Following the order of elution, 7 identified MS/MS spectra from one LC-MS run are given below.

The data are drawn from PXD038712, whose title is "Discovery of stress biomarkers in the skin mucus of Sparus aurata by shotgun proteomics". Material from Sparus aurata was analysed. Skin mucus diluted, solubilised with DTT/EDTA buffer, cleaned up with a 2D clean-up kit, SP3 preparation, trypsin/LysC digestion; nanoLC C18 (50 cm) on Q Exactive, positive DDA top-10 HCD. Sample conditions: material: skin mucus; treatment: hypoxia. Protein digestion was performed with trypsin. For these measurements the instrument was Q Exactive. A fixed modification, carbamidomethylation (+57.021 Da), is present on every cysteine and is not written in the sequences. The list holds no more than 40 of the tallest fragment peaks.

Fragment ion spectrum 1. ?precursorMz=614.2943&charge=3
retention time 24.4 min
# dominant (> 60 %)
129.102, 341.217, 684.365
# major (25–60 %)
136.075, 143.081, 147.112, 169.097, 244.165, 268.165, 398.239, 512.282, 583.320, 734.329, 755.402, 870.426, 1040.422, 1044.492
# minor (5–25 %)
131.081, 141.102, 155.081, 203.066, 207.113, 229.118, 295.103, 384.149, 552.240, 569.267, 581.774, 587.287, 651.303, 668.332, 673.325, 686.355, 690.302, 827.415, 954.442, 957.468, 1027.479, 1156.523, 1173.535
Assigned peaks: y7 = 684.37; y3 = 341.22; y1-H2O = 129.10; y6 = 583.32; y1 = 147.11; y8 = 755.40; int(PA) = 169.10; y4 = 398.24; y9 = 870.43; y11 = 1044.49; y5 = 512.28; int(PAV) = 268.17; b2 = 143.08; y2 = 244.17; int(SD) = 203.07; int(VE) = 229.12; y12 = 1173.54; y10 = 957.47; b8-NH3 = 651.30; b7 = 569.27; b5-NH3 = 384.15; int(PA-CO) = 141.10; b7-NH3 = 552.24; b8 = 668.33; int(GP) = 155.08
Proposed peptide: AANGSPAVESSDATANGPPK [secure, 99%]

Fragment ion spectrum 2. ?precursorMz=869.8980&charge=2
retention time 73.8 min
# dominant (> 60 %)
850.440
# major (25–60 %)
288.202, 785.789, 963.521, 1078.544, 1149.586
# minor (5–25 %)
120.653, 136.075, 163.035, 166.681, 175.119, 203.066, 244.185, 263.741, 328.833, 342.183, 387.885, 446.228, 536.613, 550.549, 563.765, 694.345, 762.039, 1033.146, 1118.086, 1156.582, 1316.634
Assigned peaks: y7 = 850.44; y10 = 1149.59; y2 = 288.20; y9 = 1078.54; y8 = 963.52; b2 = 203.07; y1 = 175.12; y5 = 694.35; imm Y = 136.08
Proposed peptide: SDDSNAADIGVYQDIR [secure, 99%]

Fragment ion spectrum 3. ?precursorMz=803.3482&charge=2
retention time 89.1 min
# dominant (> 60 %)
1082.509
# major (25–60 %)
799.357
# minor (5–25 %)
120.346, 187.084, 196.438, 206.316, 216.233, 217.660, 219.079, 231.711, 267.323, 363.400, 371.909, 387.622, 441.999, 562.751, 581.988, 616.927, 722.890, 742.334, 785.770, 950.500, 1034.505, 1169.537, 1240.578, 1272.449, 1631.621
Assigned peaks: y10 = 1082.51; y7 = 799.36; y12 = 1240.58; y11 = 1169.54; y6 = 742.33; b2 = 219.08
Proposed peptide: MSM(ox)ASPSVGSMFMAR [probable, 85%] / M(ox)SMASPSVGSMFMAR [outside chance, 5%]

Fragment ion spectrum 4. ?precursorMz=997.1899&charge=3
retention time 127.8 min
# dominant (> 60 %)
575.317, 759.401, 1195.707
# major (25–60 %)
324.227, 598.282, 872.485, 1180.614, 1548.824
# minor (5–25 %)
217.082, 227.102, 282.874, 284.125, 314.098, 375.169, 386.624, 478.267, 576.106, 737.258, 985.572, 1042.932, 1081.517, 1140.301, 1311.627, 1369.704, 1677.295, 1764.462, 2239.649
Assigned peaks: y7 = 759.40; y5 = 575.32; y11 = 1195.71; y8 = 872.49; int(PIL) = 324.23; int(PKDDAA) = 598.28; int(PAD) = 284.13; y9 = 985.57; b3 = 375.17; b12 = 1311.63; int(PE) = 227.10; y4 = 478.27
Proposed peptide: TLCPELPKDDAAPADLSPILLPSPPAYK [probable, 90%]

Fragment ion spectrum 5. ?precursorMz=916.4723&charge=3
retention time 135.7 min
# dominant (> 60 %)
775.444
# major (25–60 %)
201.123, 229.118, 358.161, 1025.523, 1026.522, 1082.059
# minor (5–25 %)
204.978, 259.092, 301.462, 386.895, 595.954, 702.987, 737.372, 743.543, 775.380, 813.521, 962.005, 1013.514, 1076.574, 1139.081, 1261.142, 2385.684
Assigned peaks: y7 = 775.44; b2 = 229.12; a2 = 201.12; y18^2 = 1025.52; y19^2 = 1082.06; b3 = 358.16; y10 = 1076.57; int(EE) = 259.09; y20^2 = 1139.08
Proposed peptide: VEELNLEGLQQRFDVSDPAVFVSR [probable, 90%]

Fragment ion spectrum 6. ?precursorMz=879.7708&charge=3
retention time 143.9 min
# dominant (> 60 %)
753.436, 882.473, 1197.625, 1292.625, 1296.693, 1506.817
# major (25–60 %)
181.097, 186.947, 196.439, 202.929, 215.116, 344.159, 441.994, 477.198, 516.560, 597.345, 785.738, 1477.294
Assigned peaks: y7 = 753.44; y8 = 882.47; y14 = 1506.82; y11 = 1197.63; y12 = 1296.69; y5 = 597.35; int(PTYD) = 477.20
Proposed peptide: IYPTYDFACPIVDSLEGVTHALR [probable, 90%]

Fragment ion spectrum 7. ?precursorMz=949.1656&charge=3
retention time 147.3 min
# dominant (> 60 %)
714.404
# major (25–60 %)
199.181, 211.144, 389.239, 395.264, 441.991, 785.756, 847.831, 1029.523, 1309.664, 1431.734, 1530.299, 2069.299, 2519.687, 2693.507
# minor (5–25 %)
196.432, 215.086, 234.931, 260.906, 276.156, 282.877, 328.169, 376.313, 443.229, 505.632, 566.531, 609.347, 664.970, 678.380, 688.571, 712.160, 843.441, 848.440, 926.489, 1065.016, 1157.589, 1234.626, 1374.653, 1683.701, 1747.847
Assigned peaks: y6 = 714.40; y8 = 1029.52; y3 = 389.24; int(PLIA) = 395.26; y7 = 843.44; b3-H2O = 328.17; y2 = 276.16; b2-H2O = 215.09; b4 = 443.23; y9 = 1157.59
Proposed peptide: MTLPLIAITYLDQTNQWEPEVIEK [probable, 90%]